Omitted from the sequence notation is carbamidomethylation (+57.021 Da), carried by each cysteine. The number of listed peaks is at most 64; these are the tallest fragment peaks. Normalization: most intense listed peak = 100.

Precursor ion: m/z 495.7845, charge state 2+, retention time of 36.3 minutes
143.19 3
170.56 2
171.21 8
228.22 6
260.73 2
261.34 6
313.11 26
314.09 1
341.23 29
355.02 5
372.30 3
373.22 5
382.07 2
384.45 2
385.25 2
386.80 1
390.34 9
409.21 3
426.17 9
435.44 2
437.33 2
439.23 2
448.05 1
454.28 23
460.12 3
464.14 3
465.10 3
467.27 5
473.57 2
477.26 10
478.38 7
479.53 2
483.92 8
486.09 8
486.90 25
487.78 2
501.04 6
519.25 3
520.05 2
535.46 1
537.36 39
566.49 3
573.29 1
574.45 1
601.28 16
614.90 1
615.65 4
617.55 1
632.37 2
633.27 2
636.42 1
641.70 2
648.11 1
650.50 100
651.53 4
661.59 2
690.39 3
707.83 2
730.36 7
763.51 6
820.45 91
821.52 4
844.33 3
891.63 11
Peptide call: VAGILFENK (high)
Formula: C46H75N11O13; Monoisotopic mass: 989.5546 Da; Mass error: -0.1 ppm; Explained intensity: 72%; Cleavages seen: 8 of 8
Fragment matches: 261.34 y2 | 390.34 y3 | 537.36 y4 | 650.50 y5 | 763.51 y6 | 820.45 y7 | 891.63 y8 | 171.21 b2 | 228.22 b3 | 341.23 b4 | 454.28 b5 | 601.28 b6 | 730.36 b7 | 844.33 b8 | 372.30 y3-18 | 519.25 y4-18 | 632.37 y5-18 | 143.19 a2 | 486.90 precursor-18(2+) | 651.53 y5 isotope | 821.52 y7 isotope

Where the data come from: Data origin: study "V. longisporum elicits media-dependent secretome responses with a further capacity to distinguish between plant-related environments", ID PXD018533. The sample material stems from Verticillium longisporum. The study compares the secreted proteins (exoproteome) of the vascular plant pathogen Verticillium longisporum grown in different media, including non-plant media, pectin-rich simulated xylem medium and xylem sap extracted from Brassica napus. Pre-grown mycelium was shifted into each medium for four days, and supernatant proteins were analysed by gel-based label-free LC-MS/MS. Supernatant proteins precipitated with TCA/acetone, separated by 12% SDS-PAGE, lanes cut into ten slices, in-gel trypsin digestion; C18 PepMap nano-LC with LTQ Velos Pro MS/MS; Proteome Discoverer Sequest/Mascot search, spectral counting. Conditions of this sample: strain: Vl43; material: culture supernatant (exoproteome); medium: simulated xylem medium; time: 4 days in test medium after 4 days pre-culture. Cleavage enzyme: trypsin. The measurements used LTQ Orbitrap Velos as the mass spectrometer and CID for fragmentation. Fragments were measured at unit resolution, so match them within 0.5 m/z.